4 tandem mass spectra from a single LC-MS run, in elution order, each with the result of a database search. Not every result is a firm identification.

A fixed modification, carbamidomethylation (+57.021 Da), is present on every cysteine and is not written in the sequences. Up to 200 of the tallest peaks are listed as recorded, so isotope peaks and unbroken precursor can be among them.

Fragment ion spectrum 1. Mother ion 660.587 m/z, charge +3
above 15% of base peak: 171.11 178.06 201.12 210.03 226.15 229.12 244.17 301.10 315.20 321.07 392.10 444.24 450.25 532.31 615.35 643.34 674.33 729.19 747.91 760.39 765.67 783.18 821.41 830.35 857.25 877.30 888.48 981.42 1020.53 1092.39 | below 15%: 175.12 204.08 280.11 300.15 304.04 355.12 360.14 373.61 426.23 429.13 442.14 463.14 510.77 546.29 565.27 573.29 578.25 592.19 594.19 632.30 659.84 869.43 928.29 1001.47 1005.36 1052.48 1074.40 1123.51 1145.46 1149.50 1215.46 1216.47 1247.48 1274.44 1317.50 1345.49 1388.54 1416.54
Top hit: CCAAEDQAACFTEEAPK and a sodium ion in place of a proton (+21.982 Da), position not fixed by the fragments [probable, 90%]
Fragment assignments: 244.17 is y2, 729.19 is b6, 315.20 is y3, 226.15 is y2-H2O, 392.10 is b3, 674.33 is y6, 321.07 is b2, 821.41 is y7, 830.35 is y15++, 857.25 is b7, 981.42 is y8, 444.24 is y4, 928.29 is b8, 1052.48 is y9, 463.14 is b4, 573.29 is y5, 360.14 is internal TEE, 592.19 is b5, 426.23 is y4-H2O, 1123.51 is y10

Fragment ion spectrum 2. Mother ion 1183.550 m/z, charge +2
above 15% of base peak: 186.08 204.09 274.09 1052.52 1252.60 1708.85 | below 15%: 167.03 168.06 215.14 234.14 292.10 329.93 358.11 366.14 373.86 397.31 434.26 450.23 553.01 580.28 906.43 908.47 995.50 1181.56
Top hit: SYEVAVSDNFAYTDPVDGSISK with an M+2 precursor [possible, 60%]
Fragment assignments: 1252.60 is y12, 234.14 is y2, 1181.56 is y11, 434.26 is y4

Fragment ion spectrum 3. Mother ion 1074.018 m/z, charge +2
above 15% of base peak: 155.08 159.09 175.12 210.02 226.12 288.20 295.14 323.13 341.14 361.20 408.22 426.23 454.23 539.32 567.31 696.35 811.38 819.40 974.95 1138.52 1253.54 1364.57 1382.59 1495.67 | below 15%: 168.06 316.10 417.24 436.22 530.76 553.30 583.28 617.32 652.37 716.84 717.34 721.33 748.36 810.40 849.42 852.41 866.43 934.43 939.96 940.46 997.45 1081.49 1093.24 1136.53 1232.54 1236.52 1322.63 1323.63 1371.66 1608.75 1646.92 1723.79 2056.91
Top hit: VVPGADLIEN(deam)GFDAMAEELR [confident, 99%]
Fragment assignments: 341.14 is internal PGAD, 1138.52 is y10, 1382.59 is y12, 454.23 is internal PGADL, 1253.54 is y11, 819.40 is y7, 974.95 is y18++, 1495.67 is y13, 226.12 is internal PGA, 288.20 is y2, 567.31 is internal PGADLI, 1364.57 is y12-H2O, 155.08 is internal PG, 175.12 is y1, 1081.49 is y9, 934.43 is y8, 617.32 is y5, 1608.75 is y14, 748.36 is y6, 1723.79 is y15, 417.24 is y3, 652.37 is b7, 1236.52 is y11-NH3

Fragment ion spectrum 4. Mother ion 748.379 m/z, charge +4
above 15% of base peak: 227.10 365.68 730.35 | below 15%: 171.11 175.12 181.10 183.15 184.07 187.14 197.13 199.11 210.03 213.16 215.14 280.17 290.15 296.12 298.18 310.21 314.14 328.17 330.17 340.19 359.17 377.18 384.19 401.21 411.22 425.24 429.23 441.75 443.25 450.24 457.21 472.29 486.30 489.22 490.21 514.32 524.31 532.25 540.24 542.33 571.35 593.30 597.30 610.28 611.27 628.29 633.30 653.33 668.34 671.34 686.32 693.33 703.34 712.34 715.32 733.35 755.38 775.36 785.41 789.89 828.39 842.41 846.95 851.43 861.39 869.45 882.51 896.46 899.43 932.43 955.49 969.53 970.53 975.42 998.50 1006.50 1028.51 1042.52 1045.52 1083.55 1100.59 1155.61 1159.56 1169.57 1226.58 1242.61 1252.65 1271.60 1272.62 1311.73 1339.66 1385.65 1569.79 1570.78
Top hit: ITLDVPMVETLKDNM(ox)PELAMPTMPER with an M+3 precursor [likely, 80%] or ITLDVPM(ox)VETLKDNMPELAMPTMPER with an M+3 precursor [unlikely, 10%]
The doubt is over which residue is modified.
Fragment assignments for the leading candidate: 730.35 is y6, 365.68 is y6++, 227.10 is internal PE, 861.39 is y7, 215.14 is b2, 633.30 is y5, 429.23 is internal TLDV, 330.17 is internal TLD, 932.43 is y8, 187.14 is a2, 443.25 is b4, 401.21 is y3, 199.11 is internal PT, 411.22 is internal PELA, 175.12 is y1, 532.25 is y4, 384.19 is y3-NH3, 340.19 is internal PEL, 970.53 is a9, 712.34 is y6-H2O, 197.13 is b2-H2O, 1045.52 is y9, 542.33 is b5, 457.21 is internal PMVE, 1028.51 is b18++, 1271.60 is y11, 181.10 is internal PT-H2O, 171.11 is internal PT-CO, 514.32 is a5, 310.21 is b3-H2O, 328.17 is internal VPM, 524.31 is b5-H2O, 785.41 is b14++, 671.34 is internal PMVETL, 425.24 is b4-H2O, 998.50 is b9, 1169.57 is b21-NH3++

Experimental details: The sample originates from Salmo salar. Atlantic salmon were fed a fishmeal control diet or diets with soybean meal and/or Candida utilis yeast to study distal intestine responses and plasma proteome changes. Plasma from four fish per diet (fishmeal, soybean meal, soybean meal plus 200 g/kg C. utilis, fishmeal plus 200 g/kg C. utilis) was sampled after 30 days of feeding and analysed by label-free proteomics. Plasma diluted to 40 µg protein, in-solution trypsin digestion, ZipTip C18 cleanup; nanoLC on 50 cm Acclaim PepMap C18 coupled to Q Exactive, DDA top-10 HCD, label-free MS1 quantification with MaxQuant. Sample details: material: blood plasma. Protein cleavage by trypsin. MS instrument: Q Exactive.